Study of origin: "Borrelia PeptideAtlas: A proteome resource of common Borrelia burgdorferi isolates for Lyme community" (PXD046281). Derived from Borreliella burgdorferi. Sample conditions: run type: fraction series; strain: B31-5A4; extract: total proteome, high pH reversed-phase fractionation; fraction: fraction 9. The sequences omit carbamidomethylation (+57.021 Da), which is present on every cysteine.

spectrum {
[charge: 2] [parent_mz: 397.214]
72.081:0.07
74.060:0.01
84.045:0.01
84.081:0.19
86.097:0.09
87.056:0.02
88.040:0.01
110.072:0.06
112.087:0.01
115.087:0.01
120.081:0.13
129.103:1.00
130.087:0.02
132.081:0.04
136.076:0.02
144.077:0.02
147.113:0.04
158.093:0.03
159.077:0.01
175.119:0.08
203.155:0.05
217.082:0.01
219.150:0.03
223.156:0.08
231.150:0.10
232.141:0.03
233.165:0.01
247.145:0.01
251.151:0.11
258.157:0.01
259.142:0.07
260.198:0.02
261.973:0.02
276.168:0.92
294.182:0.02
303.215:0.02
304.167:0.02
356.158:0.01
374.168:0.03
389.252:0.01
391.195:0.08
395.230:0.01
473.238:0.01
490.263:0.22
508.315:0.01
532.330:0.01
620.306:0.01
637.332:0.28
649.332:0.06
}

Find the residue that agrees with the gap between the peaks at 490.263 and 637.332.
The difference is 147.069, which corresponds to phenylalanine (F), residue mass 147.068.

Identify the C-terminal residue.
R = arginine.

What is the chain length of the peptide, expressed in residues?
The peptide has 7 residues.

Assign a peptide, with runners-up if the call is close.
GVFSN[Deamidated]LR
How sure: 98%

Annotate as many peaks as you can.
a2 = 129.103 | a3 = 276.168 | y5 = 637.332 | y4 = 490.263 | immonium F = 120.081 | immonium L/I = 86.097 | b4 = 391.195 | y1 = 175.119 | immonium V = 72.081 | int. VF-CO = 219.150 | y1-NH3 = 158.093 | b3 = 304.167 | immonium R-NH3 = 112.087 | y5-NH3 = 620.306 | y4-NH3 = 473.238 | int. VF = 247.145